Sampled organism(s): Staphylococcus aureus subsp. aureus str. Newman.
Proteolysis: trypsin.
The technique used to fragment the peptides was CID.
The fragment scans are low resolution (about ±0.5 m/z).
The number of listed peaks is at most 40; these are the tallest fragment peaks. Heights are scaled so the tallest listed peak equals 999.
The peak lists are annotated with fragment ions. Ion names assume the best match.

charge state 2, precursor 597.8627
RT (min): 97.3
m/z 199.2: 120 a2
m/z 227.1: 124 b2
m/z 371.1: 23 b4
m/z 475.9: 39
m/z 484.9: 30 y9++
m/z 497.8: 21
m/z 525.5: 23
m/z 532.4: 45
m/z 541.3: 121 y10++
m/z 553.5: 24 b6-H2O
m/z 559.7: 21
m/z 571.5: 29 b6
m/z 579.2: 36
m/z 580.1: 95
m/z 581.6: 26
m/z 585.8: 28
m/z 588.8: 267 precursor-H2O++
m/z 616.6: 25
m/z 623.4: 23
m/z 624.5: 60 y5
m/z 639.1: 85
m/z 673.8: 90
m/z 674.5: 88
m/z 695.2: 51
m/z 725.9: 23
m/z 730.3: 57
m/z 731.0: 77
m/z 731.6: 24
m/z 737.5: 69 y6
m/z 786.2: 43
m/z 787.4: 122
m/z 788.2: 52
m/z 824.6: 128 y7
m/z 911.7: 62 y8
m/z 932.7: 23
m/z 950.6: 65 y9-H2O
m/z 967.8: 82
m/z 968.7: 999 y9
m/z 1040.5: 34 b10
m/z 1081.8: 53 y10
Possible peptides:
1. ILGSSLNELLK(+8), probability 99%
Mods: a heavy SILAC label on K11
Elemental formula: C47[13C]6H95N11[15N]2O17
Monoisotopic mass: 1193.7111 Da
Cleavages seen: 7 of 10
From protein: Global transcriptional regulator CodY (codY, A6QGF5)
Protein positions: 48-58
Precursor neutral mass: 1193.711 Da
Order taken from the database: N7-L10